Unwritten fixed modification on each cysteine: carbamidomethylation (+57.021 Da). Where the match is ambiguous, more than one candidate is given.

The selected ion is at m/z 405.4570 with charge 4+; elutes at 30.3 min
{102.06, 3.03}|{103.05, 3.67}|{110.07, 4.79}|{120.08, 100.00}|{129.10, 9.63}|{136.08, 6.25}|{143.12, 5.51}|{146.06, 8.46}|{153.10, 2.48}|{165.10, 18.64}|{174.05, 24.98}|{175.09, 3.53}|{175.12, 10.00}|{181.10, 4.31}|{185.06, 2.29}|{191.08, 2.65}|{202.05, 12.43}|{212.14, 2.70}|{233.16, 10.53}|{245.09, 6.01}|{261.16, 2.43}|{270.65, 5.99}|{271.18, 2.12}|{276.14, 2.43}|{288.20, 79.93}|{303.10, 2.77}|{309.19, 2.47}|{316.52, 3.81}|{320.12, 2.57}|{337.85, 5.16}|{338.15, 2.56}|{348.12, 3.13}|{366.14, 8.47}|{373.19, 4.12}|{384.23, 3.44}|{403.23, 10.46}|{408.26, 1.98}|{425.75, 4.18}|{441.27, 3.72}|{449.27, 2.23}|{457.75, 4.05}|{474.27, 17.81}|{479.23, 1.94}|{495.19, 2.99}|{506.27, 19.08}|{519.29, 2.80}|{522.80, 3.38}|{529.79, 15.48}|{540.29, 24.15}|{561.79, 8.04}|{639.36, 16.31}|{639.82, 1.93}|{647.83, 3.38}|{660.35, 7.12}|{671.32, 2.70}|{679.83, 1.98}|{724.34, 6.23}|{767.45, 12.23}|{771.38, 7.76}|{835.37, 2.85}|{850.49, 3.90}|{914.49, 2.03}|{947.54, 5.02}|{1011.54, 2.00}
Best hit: LFW(diox)EPM(ox)KVHDIR
Estimated confidence: 0.90
Molecular formula: C74H111N19O20S; Theoretical neutral mass: 1617.7973 Da; Precursor error: +1.0 ppm; Share of listed intensity explained: 71%; Cleavages seen: 10 of 11; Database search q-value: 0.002; Measured neutral mass: 1617.799 Da
Identified fragments: 175.12 = y1 | 288.20 = y2 | 403.23 = y3 | 540.29 = y4 | 270.65 = y4++ | 639.36 = y5 | 767.45 = y6 | 384.23 = y6++ | 914.49 = y7 | 457.75 = y7++ | 1011.54 = y8 | 506.27 = y8++ | 337.85 = y8+++ | 679.83 = y10++ | 261.16 = b2 | 479.23 = b3 | 271.18 = y2-NH3 | 850.49 = y7-CH4SO | 425.75 = y7-CH4SO++ | 947.54 = y8-CH4SO | 474.27 = y8-CH4SO++ | 561.79 = y9-H2O++ | 647.83 = y10-CH4SO++ | 671.32 = y10-NH3++ | 233.16 = a2 | 245.09 = internal PM(ox) | 276.14 = internal M(ox)K | 320.12 = internal W(diox)E-CO | 338.15 = internal FW(diox)-CO | 348.12 = internal W(diox)E | 366.14 = internal FW(diox) | 373.19 = internal PM(ox)K | 495.19 = internal FW(diox)E | 724.34 = internal PM(ox)KVHD | 102.06 = immonium E | 110.07 = immonium H | 120.08 = immonium F

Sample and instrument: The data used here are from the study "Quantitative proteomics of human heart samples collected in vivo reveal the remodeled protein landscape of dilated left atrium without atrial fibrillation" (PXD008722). The biological source of the sample is Homo sapiens. Conditions of this sample: material: right atrium biopsy; clinical group: mitral valve regurgitation; fraction: 6. Digested with trypsin. MS2 spectra: HCD, acquired on Q Exactive.